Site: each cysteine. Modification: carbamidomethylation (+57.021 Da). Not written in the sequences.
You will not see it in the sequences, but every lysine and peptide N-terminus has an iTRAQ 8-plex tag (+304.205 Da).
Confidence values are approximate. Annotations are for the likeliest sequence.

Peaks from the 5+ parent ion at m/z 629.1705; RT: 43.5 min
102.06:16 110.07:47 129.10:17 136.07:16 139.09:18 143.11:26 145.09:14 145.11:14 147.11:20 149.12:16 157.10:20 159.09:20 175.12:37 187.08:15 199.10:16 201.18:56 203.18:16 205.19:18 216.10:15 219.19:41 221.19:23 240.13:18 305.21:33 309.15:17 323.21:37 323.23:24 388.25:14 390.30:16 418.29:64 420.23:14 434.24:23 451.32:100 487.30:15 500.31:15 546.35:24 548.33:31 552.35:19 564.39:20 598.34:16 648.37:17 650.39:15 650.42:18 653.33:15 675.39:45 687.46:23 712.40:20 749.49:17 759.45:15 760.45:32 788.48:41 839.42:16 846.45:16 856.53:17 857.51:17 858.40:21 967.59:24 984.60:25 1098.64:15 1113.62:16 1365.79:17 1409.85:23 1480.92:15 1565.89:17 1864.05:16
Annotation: 451.32: y(1) | 650.42: y(3) | 749.49: y(4) | 967.59: b(3) | 548.33: b(4)++ | 1409.85: b(7) | 1565.89: b(9) | 102.06: E immonium | 305.21: intact tag
Possible identities:
* TKEQVTNVGEAVVTGVTAVAQK: 75%
* LQELLRIQDPGRIVAIAVGDSAAK: 5%
* none of these: 20%
More than one sequence is compatible with the scan.
Precursor neutral mass: 3140.816 Da

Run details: The sample derives from Felis catus. Conditions of this sample: time: 7 days post-infection. Proteolysis: trypsin. Spectra from TripleTOF 5600.